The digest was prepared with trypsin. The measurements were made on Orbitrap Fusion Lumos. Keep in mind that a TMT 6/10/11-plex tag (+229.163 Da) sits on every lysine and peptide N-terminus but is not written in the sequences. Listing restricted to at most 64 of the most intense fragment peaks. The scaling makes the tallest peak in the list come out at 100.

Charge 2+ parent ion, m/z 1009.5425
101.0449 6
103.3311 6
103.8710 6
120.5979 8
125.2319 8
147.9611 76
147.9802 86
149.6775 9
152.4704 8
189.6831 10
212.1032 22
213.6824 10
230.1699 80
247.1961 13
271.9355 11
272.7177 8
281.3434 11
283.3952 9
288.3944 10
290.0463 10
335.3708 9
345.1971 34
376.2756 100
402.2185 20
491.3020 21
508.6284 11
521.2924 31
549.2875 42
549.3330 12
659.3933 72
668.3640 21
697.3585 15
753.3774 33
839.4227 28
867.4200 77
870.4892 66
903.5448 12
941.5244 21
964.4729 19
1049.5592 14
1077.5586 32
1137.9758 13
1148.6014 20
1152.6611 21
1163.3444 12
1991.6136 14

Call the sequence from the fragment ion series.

The precursor ion (m/z 1009.5425, charge 2+) has a neutral mass of 2017.070 Da.

y ions, from the C-terminus, starting at water plus a proton (19.018):
y1 376.2756: +357.2578 = K(+229.16)
y2 491.3020: +115.0264 = D
y4 659.3933: +168.0913 = a gap (could be A + P, in either order)
y6 870.4892: +211.0959 = a gap (could be N + P, in either order)
y7 941.5244: +71.0352 = A
What is left from the last y ion to MH+: 1076.55 = an unread stretch

b ladder as read from the N-terminus, with a proton (1.007) as the base:
b1 345.1971: +344.1898 = D with the terminal +229.16
b2 402.2185: +57.0214 = G
b3 549.2875: +147.0690 = F
b5 753.3774: +204.0899 = a gap (could be F + G, in either order)
b6 867.4200: +114.0426 = N
b7 964.4729: +97.0529 = P
b8 1077.5586: +113.0857 = L/I
b9 1148.6014: +71.0428 = A

These steps get as far as DGF[204.0899 Da]NPLA[211.0959 Da][168.0913 Da]DK, leaving the gaps open. Mass does not tell L from I, so L stands for either.

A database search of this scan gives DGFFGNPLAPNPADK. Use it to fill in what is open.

204.0899 = FG (calculated 204.090)
211.0959 = PN (calculated 211.096)
168.0913 = PA (calculated 168.090)
The whole peptide comes to 2017.067 Da, against 2017.070 measured.

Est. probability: 99%
Identified fragments:
376.2756: y1
230.1699: intact tag
867.4200: b6
659.3933: y4
870.4892: y6
549.2875: b3
345.1971: b1
753.3774: b5
1077.5586: b8
521.2924: a3
839.4227: a6
212.1032: internal NP
491.3020: y2
941.5244: y7
1148.6014: b9
402.2185: b2
964.4729: b7
1049.5592: a8